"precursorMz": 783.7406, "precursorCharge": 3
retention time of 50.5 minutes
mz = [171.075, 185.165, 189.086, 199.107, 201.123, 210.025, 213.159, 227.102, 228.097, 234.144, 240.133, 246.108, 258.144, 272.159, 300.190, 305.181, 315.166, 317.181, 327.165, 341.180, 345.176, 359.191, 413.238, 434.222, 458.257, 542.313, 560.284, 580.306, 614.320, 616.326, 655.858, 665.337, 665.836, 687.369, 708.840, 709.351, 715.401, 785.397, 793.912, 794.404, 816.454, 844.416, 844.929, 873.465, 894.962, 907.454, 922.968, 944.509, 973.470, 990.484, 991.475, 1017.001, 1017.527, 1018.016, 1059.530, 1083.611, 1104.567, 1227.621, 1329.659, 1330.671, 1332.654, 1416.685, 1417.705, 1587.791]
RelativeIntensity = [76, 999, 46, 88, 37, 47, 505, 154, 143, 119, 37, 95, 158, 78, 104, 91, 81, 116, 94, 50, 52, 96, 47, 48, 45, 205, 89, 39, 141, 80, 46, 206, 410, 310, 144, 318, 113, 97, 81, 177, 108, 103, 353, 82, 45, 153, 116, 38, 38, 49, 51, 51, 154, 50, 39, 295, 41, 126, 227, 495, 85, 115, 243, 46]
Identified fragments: no ion series assigned
Likeliest peptide: unassigned
Neutral mass: 2348.200 Da

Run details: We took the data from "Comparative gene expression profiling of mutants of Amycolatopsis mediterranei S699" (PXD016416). The sample comes from Amycolatopsis mediterranei S699. Conditions of this sample: material: cells. The protease used was trypsin. Source instrument: Q Exactive.